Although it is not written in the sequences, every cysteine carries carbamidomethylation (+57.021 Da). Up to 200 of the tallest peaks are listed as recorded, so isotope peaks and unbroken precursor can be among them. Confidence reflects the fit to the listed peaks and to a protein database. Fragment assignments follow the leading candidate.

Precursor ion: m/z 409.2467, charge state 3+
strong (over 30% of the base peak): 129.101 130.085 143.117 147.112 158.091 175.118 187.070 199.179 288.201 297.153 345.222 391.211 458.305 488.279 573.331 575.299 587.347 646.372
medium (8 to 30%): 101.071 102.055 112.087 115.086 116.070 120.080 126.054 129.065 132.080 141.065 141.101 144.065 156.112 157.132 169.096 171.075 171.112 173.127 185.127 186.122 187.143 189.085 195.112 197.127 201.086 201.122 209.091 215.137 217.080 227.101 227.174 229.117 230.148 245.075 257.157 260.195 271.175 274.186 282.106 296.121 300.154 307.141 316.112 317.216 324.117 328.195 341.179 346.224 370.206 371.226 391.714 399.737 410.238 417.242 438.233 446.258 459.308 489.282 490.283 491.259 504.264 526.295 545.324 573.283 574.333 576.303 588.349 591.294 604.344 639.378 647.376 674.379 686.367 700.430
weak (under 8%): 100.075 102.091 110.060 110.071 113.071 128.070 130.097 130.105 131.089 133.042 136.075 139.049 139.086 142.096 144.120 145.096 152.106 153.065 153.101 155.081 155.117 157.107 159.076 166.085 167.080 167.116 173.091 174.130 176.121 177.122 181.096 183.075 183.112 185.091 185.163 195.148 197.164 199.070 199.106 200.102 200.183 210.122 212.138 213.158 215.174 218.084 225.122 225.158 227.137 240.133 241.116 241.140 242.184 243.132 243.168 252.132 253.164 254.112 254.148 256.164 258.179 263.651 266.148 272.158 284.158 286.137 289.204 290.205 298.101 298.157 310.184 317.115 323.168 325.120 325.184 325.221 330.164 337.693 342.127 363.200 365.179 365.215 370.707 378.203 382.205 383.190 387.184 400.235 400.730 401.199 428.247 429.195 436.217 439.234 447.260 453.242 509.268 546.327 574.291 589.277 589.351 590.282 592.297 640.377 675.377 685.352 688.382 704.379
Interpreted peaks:
101.071 → immonium Q
102.055 → immonium E
112.087 → immonium R-NH3
157.107 → y1-H2O
158.091 → y1-NH3
175.118 → y1
176.121 → y1 isotope
212.138 → b2-H2O
230.148 → b2
263.651 → b5²⁺
271.175 → y2-NH3
288.201 → y2
289.204 → y2 isotope
417.242 → y3
488.279 → y4
489.282 → y4 isotope
490.283 → y4 2nd isotope
509.268 → b5-NH3
526.295 → b5
587.347 → y5
588.349 → y5 isotope
589.351 → y5 2nd isotope
639.378 → b6
640.377 → b6 isotope
700.430 → y6
Top candidate: TKPAQIVAEIR
Confidence in the match: 0.99
Monoisotopic mass: 1224.7190 Da | Mass error: -0.6 ppm | Explained intensity: 20% | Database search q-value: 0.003 | Protein: BMA-EEF-2 (bma-eef-2, A0A0H5S693) | Position in protein: 823-833 | Termini: one end was not made by the enzyme

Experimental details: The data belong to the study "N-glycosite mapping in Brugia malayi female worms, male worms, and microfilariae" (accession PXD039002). Sample from Brugia malayi. Conditions of this sample: material: microfilariae; time: microfilariae; treatment: PNGase F deglycosylation in 18O water; extract: total tryptic peptides (no enrichment). Digestion: trypsin. Mass spectrometer Q Exactive, fragmentation HCD.